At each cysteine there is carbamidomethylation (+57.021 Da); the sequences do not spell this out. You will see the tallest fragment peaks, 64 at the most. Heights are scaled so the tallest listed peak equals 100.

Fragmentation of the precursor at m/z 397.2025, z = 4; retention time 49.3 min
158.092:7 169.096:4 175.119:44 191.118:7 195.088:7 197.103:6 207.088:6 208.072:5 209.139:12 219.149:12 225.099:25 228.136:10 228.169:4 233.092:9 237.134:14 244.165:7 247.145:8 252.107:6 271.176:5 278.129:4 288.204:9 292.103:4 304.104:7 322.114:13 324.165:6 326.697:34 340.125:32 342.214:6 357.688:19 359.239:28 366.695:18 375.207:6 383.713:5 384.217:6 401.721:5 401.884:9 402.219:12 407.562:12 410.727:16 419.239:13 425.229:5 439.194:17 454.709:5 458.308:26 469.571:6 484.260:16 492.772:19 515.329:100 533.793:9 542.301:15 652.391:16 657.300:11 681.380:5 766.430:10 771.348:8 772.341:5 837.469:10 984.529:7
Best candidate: YDSHVFANHGVALR (99%)
Calculated mass: 1584.7797 Da; Error: +0.7 ppm; Intensity explained: 78%; Bonds covered: 11 of 13; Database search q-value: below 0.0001; Organism: Cupriavidus metallidurans; Order taken from the database: Y1-S3
Interpreted peaks: 158.092 [y1-NH3]; 175.119 [y1]; 195.088 [int(HG)]; 197.103 [int(SH-CO)]; 207.088 [int(SH-H2O)]; 209.139 [int(HV-CO)]; 219.149 [int(VF-CO)]; 225.099 [int(SH)]; 228.136 [int(GVA)]; 237.134 [int(HV)]; 247.145 [int(VF)]; 252.107 [int(NH)]; 271.176 [y2-NH3]; 288.204 [y2]; 322.114 [int(DSH-H2O)]; 324.165 [int(SHV)]; 326.697 [y6++]; 340.125 [int(DSH)]; 342.214 [y3-NH3]; 359.239 [y3]; 375.207 [y7-NH3++]; 383.713 [y7++]; 407.562 [y11+++]; 410.727 [y8-NH3++]; 419.239 [y8++]; 439.194 [int(DSHV)]; 458.308 [y4]; 484.260 [y9-NH3++]; 492.772 [y9++]; 515.329 [y5]; 533.793 [y10-NH3++]; 542.301 [y10++]; 652.391 [y6]; 766.430 [y7]; 837.469 [y8]; 984.529 [y9]

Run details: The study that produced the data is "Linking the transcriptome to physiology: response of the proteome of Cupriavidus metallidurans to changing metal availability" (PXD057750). Organism(s): Cupriavidus metallidurans CH34. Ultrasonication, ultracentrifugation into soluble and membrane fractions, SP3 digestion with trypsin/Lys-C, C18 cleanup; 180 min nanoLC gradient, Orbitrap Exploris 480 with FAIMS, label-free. Sample details: medium: Tris-buffered mineral salt medium with sodium gluconate. The proteins were cleaved with trypsin. For these measurements the instrument was Orbitrap Exploris 480 and fragmentation was done by HCD.